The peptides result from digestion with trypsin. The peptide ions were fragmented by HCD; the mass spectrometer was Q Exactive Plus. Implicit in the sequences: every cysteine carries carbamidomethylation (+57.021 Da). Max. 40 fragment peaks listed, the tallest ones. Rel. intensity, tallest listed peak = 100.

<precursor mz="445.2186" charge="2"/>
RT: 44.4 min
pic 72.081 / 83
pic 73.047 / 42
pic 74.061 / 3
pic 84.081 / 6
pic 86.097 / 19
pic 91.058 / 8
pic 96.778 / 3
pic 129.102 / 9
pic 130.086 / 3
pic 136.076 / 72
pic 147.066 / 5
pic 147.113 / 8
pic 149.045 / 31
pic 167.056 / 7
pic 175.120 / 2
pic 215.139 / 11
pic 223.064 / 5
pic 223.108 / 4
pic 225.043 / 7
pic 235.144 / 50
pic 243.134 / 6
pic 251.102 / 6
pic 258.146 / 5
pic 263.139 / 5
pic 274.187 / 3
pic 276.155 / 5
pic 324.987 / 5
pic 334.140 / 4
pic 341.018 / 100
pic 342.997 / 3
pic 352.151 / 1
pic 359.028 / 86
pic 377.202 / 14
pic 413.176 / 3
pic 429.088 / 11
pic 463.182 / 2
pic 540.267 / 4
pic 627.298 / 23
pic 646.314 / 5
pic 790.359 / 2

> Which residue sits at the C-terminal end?
Lysine (K).

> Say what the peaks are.
- 147.113: y1+ +K
- 276.155: y2+ +E
- 377.202: y3+ +T
- 540.267: y4+ +Y
- 627.298: y5+ +S
- 790.359: y6+ +Y
- 263.139: b2+ +VY
- 129.102: y1-H2O+
- 130.086: y1-NH3+
- 258.146: y2-H2O+
- 235.144: a2+
- 223.108: YS-CO internal
- 251.102: YS internal
- 334.140: SYT-H2O internal
- 352.151: SYT internal
- 72.081: imm V
- 74.061: imm T
- 84.081: imm K-NH3
- 136.076: imm Y

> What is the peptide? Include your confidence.
VYSYTEK
Probability: 0.99

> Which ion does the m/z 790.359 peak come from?
m/z 790.359 is assigned as y6+, that is, the last 6 residues (YSYTEK), charge 1+.

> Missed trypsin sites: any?
None present.

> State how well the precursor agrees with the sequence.
By calculation the m/z is 445.2187, which means an error of -0.3 ppm.